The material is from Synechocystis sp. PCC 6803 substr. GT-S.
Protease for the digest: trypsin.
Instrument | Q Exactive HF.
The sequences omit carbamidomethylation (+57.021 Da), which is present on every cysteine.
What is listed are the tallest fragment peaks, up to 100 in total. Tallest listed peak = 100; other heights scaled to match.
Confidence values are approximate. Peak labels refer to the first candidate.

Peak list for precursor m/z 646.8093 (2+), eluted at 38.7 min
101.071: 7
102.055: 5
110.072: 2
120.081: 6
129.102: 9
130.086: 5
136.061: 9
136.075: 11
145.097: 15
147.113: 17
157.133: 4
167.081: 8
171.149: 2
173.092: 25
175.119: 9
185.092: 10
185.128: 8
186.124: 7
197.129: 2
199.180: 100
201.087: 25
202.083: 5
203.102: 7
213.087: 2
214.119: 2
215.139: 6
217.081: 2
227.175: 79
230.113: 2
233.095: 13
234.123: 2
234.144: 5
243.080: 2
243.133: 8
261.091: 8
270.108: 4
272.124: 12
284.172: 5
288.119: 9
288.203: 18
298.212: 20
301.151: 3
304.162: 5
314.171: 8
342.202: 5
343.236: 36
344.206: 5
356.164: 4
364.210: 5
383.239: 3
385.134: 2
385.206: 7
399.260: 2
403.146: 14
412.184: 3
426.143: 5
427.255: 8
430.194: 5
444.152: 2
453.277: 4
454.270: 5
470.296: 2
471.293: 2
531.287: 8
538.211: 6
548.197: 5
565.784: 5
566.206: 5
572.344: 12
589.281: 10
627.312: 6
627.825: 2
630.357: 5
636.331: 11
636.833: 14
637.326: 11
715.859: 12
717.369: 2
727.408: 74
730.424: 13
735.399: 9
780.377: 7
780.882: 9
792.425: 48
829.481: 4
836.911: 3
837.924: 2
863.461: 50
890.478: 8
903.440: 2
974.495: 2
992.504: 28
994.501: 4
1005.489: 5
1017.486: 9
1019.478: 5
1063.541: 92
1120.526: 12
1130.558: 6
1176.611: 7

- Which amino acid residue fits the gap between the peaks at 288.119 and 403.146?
  The gap amounts to 115.027; the matching residue is aspartate (D) at residue mass 115.027.

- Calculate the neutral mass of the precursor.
  Evaluating 2 × (m/z − 1.00728) gives 1291.604 Da.

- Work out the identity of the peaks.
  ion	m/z
imm. Y	136.08
a2	145.10
b2	173.09
y1	175.12
b3-H2O	270.11
b3	288.12
y2	288.20
y7++	364.21
b4-H2O	385.13
b4	403.15
y5	531.29
a5	538.21
b5-H2O	548.20
b5	566.21
y6	630.36
y7	727.41
y8	890.48
y10	1120.53

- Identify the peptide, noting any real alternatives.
  - TADDYPVGADIR | 0.99

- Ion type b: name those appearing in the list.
  b2, b3, b4 and b5.

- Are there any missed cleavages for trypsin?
  The peptide contains none.

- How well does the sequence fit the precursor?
  We calculate m/z 646.8095, so the error is -0.3 ppm.